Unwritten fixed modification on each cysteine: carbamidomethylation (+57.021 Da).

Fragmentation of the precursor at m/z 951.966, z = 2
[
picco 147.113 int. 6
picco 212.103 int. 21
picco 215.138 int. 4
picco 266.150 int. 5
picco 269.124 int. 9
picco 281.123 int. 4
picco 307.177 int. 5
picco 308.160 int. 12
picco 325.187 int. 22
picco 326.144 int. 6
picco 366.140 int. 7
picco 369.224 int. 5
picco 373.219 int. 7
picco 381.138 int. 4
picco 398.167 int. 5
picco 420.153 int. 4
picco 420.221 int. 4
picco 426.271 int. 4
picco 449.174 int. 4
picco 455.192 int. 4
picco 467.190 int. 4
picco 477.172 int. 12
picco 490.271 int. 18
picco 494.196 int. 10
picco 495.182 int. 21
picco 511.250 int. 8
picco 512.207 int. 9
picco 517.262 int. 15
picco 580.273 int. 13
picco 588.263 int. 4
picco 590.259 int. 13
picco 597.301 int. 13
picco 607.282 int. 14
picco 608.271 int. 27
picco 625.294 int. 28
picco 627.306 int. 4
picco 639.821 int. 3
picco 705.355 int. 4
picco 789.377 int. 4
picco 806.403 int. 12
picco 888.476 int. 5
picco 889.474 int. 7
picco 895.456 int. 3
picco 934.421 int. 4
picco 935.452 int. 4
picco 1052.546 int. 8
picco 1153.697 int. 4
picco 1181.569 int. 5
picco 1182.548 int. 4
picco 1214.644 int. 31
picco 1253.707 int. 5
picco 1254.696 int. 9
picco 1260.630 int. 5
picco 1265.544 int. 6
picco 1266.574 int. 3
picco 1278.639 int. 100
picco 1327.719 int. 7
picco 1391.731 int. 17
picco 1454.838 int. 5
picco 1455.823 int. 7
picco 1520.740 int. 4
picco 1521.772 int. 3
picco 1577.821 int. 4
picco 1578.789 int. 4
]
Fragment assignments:
147.113 y1
212.103 b3
269.124 internal GPN
326.144 b4
366.140 b5-NH3
398.167 internal PNGE
426.271 y4-CH4SO
490.271 y4
494.196 b6-H2O
495.182 b6-NH3
511.250 internal PNGEL
512.207 b6
597.301 a7
607.282 b7-H2O
608.271 b7-NH3
625.294 b7
639.821 y11²⁺
705.355 y6
789.377 y7-NH3
806.403 y7
889.474 y8-CH4SO
935.452 y8-H2O
1052.546 y9
1181.569 y10
1214.644 y11-CH4SO
1260.630 y11-H2O
1278.639 y11
1327.719 y12-CH4SO
1391.731 y12
1520.740 y13
Shortlist:
#1 GGPNGELPEVFTNTPM[Oxidation]VK - confident
Chemical formula: C83H131N21O28S | Matched intensity: 66% | Cleavages seen: 11 of 17

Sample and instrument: Enzymatic digestion was performed using trypsin. Note that the data were acquired on Orbitrap Exploris 480 with HCD fragmentation.